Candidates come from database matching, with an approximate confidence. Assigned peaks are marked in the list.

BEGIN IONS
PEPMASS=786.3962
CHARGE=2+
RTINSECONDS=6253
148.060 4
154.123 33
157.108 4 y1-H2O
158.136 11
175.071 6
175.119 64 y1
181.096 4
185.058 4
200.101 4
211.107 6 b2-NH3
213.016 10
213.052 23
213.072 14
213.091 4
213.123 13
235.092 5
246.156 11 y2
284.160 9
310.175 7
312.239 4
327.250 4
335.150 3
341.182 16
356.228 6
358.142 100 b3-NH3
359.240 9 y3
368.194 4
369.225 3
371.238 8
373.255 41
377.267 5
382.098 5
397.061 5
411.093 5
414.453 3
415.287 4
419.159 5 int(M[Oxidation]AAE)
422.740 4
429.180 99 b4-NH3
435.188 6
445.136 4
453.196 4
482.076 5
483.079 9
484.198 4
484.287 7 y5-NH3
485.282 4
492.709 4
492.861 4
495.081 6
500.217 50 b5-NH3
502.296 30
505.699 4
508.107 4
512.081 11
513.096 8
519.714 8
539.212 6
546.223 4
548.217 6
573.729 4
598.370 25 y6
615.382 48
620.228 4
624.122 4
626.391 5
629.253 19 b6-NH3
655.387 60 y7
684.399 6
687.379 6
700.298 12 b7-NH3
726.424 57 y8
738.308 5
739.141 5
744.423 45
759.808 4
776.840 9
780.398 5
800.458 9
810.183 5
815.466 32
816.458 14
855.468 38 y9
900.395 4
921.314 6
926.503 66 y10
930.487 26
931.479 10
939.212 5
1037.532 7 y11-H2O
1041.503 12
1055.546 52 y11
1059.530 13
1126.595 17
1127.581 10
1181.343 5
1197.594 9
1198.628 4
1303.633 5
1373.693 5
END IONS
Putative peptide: QVM[Oxidation]AAEAEAGPAALAR
Confidence: 0.99
Not ruled out: none
Formula: C65H110N20O23S | Calculated monoisotopic mass: 1570.7773 Da | Share of listed intensity explained: 48% | Bonds covered: 9 of 15 | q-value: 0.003 | Protein's organism: Chlamydomonas reinhardtii | Measured neutral mass: 1570.778 Da | Residues the ladder does not order: Q1-A5, P11-A13

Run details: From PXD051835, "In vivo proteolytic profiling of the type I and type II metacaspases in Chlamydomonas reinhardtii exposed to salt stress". The biological material was derived from Chlamydomonas reinhardtii. Experimental condition: material: cells; extract: N-terminal peptides enriched by strong cation exchange; mix: wild type (light label) and metacaspase mutant (heavy label). For digestion, trypsin was used. Spectra were recorded on Q Exactive HF using HCD fragmentation.